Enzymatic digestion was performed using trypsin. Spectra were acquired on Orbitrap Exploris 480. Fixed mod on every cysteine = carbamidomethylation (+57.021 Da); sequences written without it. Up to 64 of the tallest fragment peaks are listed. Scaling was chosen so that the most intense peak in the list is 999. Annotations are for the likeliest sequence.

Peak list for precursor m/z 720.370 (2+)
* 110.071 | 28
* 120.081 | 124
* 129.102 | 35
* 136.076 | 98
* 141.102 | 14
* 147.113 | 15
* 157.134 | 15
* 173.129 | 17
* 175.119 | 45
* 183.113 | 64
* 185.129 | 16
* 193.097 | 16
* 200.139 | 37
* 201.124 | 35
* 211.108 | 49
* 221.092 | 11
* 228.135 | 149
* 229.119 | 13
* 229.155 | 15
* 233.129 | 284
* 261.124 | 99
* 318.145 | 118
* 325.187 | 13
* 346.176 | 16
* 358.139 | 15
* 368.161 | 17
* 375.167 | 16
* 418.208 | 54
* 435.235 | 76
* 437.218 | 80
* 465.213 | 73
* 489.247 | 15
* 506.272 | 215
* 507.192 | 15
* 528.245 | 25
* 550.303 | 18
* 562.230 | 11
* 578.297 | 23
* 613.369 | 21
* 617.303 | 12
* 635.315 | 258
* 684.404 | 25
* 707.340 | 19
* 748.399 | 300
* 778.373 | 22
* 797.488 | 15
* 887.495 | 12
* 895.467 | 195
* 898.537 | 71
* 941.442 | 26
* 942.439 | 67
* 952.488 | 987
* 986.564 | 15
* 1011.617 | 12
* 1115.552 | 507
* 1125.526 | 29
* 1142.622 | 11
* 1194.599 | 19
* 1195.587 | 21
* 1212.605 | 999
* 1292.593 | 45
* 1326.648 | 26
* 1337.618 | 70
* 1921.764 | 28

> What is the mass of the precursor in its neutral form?
1438.725 Da = 2 × (m/z − 1.00728).

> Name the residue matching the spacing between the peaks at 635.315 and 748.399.
A difference of 113.084 is observed; it matches leucine or isoleucine (L/I), residue mass 113.084.

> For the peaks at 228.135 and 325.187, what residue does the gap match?
gap=97.052; residue=proline (P); residue mass=97.053

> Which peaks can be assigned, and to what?
175.119 [y1 +R]; 435.235 [y3 +PY]; 506.272 [y4 +A]; 635.315 [y5 +E]; 748.399 [y6 +I]; 895.467 [y7 +F]; 952.488 [y8 +G]; 1115.552 [y9 +Y]; 1212.605 [y10 +P]; 1326.648 [y11 +N]; 228.135 [b2 +IN]; 325.187 [b3 +P]; 418.208 [y3-NH3]; 489.247 [y4-NH3]; 617.303 [y5-H2O]; 1194.599 [y10-H2O]; 1195.587 [y10-NH3]; 211.108 [b2-NH3]; 528.245 [b5-NH3]; 200.139 [a2]; 193.097 [internal YG-CO]; 221.092 [internal YG]; 233.129 [internal PY-CO]; 261.124 [internal PY]; 318.145 [internal PYG]; 368.161 [internal YGF]; 375.167 [internal NPY]; 465.213 [internal PYGF]; 578.297 [internal PYGFI]; 707.340 [internal PYGFIE]; 120.081 [immonium F]; 136.076 [immonium Y]

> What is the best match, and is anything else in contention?
INPYGFIEAPYR
Est. probability: 99%

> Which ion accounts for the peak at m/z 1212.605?
The peak at m/z 1212.605 is y10: the last 10 residues (PYGFIEAPYR), charge 1+.